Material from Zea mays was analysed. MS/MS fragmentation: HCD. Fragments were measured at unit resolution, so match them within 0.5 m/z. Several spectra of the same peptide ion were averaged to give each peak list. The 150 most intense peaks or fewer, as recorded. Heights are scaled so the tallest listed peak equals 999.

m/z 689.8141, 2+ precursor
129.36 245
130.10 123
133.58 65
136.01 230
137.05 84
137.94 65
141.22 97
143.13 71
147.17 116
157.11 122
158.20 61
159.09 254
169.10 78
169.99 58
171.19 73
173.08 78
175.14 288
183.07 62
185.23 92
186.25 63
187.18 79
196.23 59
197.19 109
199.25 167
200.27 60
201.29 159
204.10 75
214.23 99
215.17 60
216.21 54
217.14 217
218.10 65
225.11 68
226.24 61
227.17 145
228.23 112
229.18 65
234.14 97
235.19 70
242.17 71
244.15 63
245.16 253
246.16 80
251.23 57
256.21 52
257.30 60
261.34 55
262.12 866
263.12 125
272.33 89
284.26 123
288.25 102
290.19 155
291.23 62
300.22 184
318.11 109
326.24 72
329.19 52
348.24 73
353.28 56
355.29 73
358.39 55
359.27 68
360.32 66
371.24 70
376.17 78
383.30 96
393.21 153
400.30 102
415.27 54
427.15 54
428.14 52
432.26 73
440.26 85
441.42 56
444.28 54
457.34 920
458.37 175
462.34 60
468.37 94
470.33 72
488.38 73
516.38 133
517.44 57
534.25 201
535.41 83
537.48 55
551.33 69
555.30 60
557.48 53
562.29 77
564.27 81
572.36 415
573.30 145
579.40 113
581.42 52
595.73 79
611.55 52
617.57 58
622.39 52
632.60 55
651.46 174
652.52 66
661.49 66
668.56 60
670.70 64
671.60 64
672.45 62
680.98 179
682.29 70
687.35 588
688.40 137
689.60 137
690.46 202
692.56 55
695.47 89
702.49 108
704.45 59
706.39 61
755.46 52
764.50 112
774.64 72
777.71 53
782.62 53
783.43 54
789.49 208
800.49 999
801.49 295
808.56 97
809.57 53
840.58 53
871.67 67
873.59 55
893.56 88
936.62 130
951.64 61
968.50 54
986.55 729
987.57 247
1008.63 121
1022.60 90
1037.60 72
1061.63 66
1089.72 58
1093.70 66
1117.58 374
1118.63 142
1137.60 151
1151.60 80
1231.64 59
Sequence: FNMWLDDGPQR (0.99)
Modifications: none
Elemental formula: C61H87N17O18S
Order not fixed by the main ion series: P9-Q10
Ions assigned: 157.11 y1-H2O; 159.09 imm. W; 175.14 y1; 234.14 a2; 244.15 b2-H2O; 245.16 b2-NH3; 262.12 b2; 376.17 b3-NH3; 383.30 y3-NH3; 393.21 b3; 400.30 y3; 440.26 y4-NH3; 457.34 y4; 458.37 y4 isotope; 551.33 a4; 555.30 y5-NH3; 562.29 b4-NH3; 572.36 y5; 573.30 y5 isotope; 579.40 b4; 680.98 precursor-H2O++; 687.35 y6; 688.40 y6 isotope; 783.43 y7-NH3; 789.49 b6-H2O; 800.49 y7; 801.49 y7 isotope; 968.50 y8-H2O; 986.55 y8; 987.57 y8 isotope; 1117.58 y9; 1118.63 y9 isotope; 1231.64 y10